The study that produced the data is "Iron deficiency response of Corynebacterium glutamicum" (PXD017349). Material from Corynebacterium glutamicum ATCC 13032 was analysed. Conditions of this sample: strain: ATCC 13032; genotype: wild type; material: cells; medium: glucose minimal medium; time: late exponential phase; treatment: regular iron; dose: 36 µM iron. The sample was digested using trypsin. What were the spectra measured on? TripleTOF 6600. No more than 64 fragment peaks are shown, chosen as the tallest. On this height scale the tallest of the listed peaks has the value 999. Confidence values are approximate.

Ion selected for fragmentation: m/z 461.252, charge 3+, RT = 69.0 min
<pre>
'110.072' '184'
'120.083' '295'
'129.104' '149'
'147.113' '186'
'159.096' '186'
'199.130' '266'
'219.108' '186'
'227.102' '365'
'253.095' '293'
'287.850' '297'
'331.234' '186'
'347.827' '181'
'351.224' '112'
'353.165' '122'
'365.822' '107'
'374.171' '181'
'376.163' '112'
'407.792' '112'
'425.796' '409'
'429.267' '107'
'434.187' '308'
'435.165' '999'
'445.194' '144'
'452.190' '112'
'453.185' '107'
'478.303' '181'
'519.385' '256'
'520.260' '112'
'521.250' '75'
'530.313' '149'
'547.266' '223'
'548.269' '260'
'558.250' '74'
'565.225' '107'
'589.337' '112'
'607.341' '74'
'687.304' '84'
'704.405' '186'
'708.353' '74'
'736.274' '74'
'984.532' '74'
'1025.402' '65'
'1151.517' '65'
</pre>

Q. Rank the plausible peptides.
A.
  QAHDLLPEFALK, 99%

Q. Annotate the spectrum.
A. 110.072 = imm(H), 120.083 = imm(F), 147.113 = y1, 331.234 = y3, 374.171 = int. PEF, 435.165 = b4-17, 452.190 = b4, 478.303 = y4, 547.266 = b5-18, 589.337 = y5-18, 607.341 = y5, 704.405 = y6